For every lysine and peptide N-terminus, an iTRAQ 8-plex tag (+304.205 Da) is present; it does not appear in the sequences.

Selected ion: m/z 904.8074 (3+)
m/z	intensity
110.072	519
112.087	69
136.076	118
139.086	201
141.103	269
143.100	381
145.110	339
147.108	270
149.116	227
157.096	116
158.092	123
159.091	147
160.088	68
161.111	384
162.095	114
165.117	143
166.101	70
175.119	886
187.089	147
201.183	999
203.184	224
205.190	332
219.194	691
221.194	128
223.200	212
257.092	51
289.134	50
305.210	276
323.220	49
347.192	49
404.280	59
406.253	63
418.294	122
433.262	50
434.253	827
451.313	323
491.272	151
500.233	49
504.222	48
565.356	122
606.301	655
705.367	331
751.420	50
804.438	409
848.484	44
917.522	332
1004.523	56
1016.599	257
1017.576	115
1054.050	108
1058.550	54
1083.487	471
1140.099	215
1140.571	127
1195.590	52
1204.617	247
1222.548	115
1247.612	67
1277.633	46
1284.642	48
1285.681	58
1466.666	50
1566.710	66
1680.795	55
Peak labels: y1 +R at 175.119, y10 at 1083.487, y18++ at 1004.523, y19++ +V at 1054.050, b1 +E at 434.253, b2 +G at 491.272, b3 +D at 606.301, b4 +V at 705.367, b5 +V at 804.438, b6 +I at 917.522, b7 +V at 1016.599, y1-NH3 at 158.092, y2-NH3 at 289.134, y4-NH3 at 504.222, y11-NH3 at 1222.548, y14-NH3 at 1566.710, a1 at 406.253, Imm-R-NH3 at 112.087, Imm-Y at 136.076, Imm-W at 159.091, tag ion at 305.210
Matches:
  EGDVVIVLTGWRPGSGYTNTMR, very likely, 90%
Molecular formula: C112[13C]7H190N33[15N]O36S; Monoisotopic mass: 2711.4008 Da; Backbone bonds with an ion: 9 of 21; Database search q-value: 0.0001; Precursor neutral mass: 2711.400 Da

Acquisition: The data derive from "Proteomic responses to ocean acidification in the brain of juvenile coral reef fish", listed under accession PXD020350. Sample origin: Acanthochromis polyacanthus. Proteins were proteolysed with trypsin. Mass spectrometer used: Q Exactive HF.